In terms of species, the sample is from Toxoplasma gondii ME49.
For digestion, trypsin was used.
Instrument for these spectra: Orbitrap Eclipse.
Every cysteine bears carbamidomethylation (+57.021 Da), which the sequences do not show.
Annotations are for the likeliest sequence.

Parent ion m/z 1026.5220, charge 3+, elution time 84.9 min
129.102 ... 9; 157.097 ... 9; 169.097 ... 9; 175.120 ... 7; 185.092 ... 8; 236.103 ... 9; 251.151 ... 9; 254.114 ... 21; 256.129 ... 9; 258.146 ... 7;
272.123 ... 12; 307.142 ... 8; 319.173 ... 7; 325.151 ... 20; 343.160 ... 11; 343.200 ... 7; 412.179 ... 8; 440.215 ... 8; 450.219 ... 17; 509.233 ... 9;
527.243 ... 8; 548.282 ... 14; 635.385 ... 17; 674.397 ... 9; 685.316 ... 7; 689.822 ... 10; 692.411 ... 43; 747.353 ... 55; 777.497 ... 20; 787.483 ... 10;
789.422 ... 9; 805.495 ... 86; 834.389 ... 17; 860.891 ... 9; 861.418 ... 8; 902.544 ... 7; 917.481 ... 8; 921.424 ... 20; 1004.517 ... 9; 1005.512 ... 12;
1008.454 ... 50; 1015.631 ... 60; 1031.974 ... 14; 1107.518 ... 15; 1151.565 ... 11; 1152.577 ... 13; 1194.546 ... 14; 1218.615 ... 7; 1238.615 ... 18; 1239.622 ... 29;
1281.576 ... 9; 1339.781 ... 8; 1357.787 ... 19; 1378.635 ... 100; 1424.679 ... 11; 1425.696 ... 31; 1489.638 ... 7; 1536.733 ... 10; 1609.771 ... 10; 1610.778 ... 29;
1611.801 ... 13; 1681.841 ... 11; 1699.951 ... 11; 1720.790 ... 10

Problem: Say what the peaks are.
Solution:
y14	1378.64
b8	805.50
b10	1015.63
y7	747.35
y10	1008.45
b7	692.41
internal SSP-H2O	254.11
a8	777.50
y9	921.42
b14	1357.79
b6	635.39
y4	450.22
y8	834.39
y11	1107.52
y22^2	1031.97
y12	1194.55
internal SSP	272.12
internal PASS	343.16
b18	1699.95
y14^2	689.82
y18	1720.79
b8-H2O	787.48
b7-H2O	674.40
y18^2	860.89
b2	251.15
y1-H2O	129.10
internal PAS	256.13
internal PA	169.10
internal SP-CO	157.10
y13	1281.58
internal SP	185.09
b14-H2O	1339.78
internal PASSP	440.22
b9	902.54
y2-H2O	258.15

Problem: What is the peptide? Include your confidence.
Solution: {"HLASLLGLPLPASSPSSAPSSVSSSPAESSEK": "99%"}
Further peaks fit a co-eluting peptide: VASLAGQWSFSGALQGTAGSR (2+), giving y1 175.12, y3 319.17, y6 548.28, y8 789.42, y10 917.48, y11 1004.52, y13 1238.62, y16 1609.77